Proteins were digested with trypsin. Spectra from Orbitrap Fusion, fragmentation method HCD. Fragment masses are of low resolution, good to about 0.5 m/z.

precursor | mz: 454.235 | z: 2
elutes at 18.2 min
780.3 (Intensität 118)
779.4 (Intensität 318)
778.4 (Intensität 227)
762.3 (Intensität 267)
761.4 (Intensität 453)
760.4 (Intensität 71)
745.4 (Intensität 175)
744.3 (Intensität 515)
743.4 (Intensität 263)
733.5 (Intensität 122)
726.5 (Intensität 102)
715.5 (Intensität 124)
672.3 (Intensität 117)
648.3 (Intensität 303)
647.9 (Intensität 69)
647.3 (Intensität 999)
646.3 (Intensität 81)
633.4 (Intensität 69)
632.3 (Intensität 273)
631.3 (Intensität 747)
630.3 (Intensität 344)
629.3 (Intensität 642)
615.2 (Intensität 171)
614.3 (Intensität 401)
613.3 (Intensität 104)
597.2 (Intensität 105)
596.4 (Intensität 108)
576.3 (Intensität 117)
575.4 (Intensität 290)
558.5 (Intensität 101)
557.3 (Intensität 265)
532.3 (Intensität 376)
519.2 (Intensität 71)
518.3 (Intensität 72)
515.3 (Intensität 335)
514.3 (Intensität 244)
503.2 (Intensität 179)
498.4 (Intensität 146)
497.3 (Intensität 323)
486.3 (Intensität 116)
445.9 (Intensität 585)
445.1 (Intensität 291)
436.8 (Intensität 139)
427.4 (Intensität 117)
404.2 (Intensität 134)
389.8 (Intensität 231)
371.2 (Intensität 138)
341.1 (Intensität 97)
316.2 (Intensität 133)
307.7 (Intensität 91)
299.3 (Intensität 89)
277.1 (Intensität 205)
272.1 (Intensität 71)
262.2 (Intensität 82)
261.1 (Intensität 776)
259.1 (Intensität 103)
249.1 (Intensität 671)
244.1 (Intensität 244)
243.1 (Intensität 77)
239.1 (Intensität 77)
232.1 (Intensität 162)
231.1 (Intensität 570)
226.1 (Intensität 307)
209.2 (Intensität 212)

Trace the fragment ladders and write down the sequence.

The precursor ion (m/z 454.235, charge 2+) has a neutral mass of 906.455 Da.

y ladder, starting at 19.018 for water plus a proton, read from the C-terminus:
y2 261.1: +242.1 = perhaps E + L/I, or K/Q + N (order unknown)
y4 532.3: +271.2 = perhaps D + R (order unknown)
y5 631.3: +99.0 = V
y6 778.4: +147.1 = F
Interval from the last y ion to the full peptide (MH+): 129.1 = E

From a start of one proton (1.007), the b ions read from the N-terminal end:
b2 277.1: +276.1 = perhaps E + F, or E + M(+15.99), or L/I + Y (order unknown)
b(n) 647.3: +370.2 = a gap that this step does not resolve
b(n) 761.4: +114.1 = N
From the final b ion to the full peptide (MH+, water subtracted): 128.1 = K/Q

What the steps support is EFV<271.2>N(K/Q); they leave the rest open.

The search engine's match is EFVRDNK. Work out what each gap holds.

Gap 271.2 -> RD (271.128)
The peptide's calculated mass is 906.456 Da.

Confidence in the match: 99%
Assigned peaks: 243.1 (y2-H2O), 244.1 (y2-NH3), 249.1 (a2), 259.1 (b2-H2O), 261.1 (y2), 277.1 (b2), 316.2 (y5²⁺), 389.8 (y6²⁺), 445.1 (parent-H2O²⁺), 514.3 (b4-H2O or y4-H2O), 532.3 (y4), 629.3 (b5-H2O), 630.3 (b5-H2O iso1), 631.3 (y5), 632.3 (y5 iso1), 647.3 (b5), 743.4 (b6-H2O), 760.4 (y6-H2O), 761.4 (b6), 762.3 (b6 iso1), 778.4 (y6)